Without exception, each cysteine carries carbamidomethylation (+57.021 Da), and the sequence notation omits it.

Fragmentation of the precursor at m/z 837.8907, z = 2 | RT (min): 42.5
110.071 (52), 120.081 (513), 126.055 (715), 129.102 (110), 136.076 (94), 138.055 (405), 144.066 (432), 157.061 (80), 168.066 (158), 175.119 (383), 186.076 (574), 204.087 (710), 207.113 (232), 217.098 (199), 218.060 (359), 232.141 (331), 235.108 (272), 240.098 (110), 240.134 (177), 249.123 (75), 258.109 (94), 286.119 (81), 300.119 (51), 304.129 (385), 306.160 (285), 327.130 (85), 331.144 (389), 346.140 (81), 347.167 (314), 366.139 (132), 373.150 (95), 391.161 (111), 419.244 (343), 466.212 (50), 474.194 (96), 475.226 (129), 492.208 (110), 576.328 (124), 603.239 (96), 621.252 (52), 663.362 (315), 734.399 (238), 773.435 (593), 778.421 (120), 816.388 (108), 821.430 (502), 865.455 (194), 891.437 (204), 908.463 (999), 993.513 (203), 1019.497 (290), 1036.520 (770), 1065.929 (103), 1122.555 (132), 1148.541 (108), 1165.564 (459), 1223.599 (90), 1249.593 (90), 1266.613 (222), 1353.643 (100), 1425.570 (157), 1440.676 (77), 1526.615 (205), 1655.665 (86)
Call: FSSSTEQSSASR(+0.98)LMR, 99%
Modified residues: citrullination on R12
Calculated monoisotopic mass: 1673.7679 Da
Precursor mass error: -0.6 ppm
Explained intensity: 49%
Protein match: Segment polarity protein dishevelled homolog DVL-3 (DVL3, Q92997)
Position in protein: 201-215
Residues the ladder does not order: F1-S2
Fragment assignments: imm F = 120.081; y1 = 175.119; a2 = 207.113; b2-18 = 217.098; b2 = 235.108; internal EQ-18 = 240.098; internal EQ = 258.109; b3-18 = 304.129; y2 = 306.160; b4-18 = 391.161; y3 = 419.244; b5-18 = 492.208; y4 = 576.328; b6-18 = 621.252; y5 = 663.362; y6 = 734.399; y7 = 821.430; y8-17 = 891.437; y8 = 908.463; y9-17 = 1019.497; y9 = 1036.520; y10-17 = 1148.541; y10 = 1165.564; y11-17 = 1249.593; y11 = 1266.613; y12 = 1353.643; y13 = 1440.676

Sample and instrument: Taxon: Homo sapiens. Peptides were generated by digestion with trypsin. Fragmentation was carried out by HCD.